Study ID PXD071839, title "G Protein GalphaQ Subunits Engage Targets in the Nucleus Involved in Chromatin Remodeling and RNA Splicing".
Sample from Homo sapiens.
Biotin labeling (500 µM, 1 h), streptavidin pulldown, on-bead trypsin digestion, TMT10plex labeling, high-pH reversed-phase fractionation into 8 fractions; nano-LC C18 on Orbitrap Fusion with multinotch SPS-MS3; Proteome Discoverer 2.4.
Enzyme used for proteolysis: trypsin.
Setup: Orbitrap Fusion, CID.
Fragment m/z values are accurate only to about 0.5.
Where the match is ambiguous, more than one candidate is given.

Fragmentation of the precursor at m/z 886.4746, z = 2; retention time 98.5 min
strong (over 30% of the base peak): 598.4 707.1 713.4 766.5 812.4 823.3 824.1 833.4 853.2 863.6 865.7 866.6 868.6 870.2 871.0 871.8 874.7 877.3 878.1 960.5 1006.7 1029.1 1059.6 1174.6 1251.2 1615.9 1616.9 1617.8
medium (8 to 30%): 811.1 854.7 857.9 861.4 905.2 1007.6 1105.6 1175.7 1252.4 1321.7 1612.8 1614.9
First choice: [TMTpro]-AC[Carbamidomethyl]MVGHVDFK[TMTpro]
Probability correct: 0.99
Modifications: a TMTpro tag on the N-terminus, carbamidomethylation on C2 and a TMTpro tag on K10; Calculated mass: 1770.9406 Da; Error: -3.4 ppm; Matched intensity: 44%; Bond coverage: 7 of 9; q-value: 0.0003; Protein's organism: Homo sapiens; Observed mass: 1770.935 Da
Assignments: y2 at 598.4, y3 at 713.4, b4 at 766.5, y4 at 812.4, b5 at 823.3, b5 isotope at 824.1, precursor-18^2+ at 877.3, b6 at 960.5, y6 at 1006.7, y6 isotope at 1007.6, b7 at 1059.6, y7 at 1105.6, b8 at 1174.6, b8 isotope at 1175.7, b9 at 1321.7